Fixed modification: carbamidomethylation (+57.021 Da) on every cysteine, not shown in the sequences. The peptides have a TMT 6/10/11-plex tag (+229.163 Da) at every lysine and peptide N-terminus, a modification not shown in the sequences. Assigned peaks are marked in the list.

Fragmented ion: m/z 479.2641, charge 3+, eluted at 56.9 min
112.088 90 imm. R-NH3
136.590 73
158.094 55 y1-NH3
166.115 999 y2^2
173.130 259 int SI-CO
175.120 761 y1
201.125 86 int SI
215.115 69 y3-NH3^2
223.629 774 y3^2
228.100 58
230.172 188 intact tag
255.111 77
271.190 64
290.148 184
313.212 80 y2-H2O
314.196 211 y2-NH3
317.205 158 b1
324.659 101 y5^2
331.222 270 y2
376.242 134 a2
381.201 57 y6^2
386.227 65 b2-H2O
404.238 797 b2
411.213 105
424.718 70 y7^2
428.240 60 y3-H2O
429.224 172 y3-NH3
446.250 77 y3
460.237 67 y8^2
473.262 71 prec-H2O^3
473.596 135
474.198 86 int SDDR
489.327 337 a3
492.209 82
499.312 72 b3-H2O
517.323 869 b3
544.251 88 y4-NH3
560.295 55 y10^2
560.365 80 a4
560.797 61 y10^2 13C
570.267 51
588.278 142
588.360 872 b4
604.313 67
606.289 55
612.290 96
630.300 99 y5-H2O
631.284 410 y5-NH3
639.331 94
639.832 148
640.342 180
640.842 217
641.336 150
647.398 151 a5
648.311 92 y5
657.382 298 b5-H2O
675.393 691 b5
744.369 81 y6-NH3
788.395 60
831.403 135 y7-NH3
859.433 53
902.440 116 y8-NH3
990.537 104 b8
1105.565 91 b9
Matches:
- SSIASISDDRR - 99%
Modified residues: only the fixed ones; Chemical formula: C55[13C]4H103N18[15N]O22; Precursor error: +5.2 ppm; Intensity explained: 83%; Cleavages seen: 9 of 10; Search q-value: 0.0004; Organism: Desulfitobacterium hafniense; Stretches of unproven order: S7-D8

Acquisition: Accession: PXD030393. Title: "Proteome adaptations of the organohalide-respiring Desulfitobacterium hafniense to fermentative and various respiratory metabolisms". Sample source (organism): Desulfitobacterium hafniense DCB-2. Sample details: strain: DCB-2; material: cells; extract: OFF-Gel peptide fraction; fraction: 06. The digesting enzyme was trypsin. For these measurements the instrument was Orbitrap Fusion Lumos and fragmentation was done by HCD.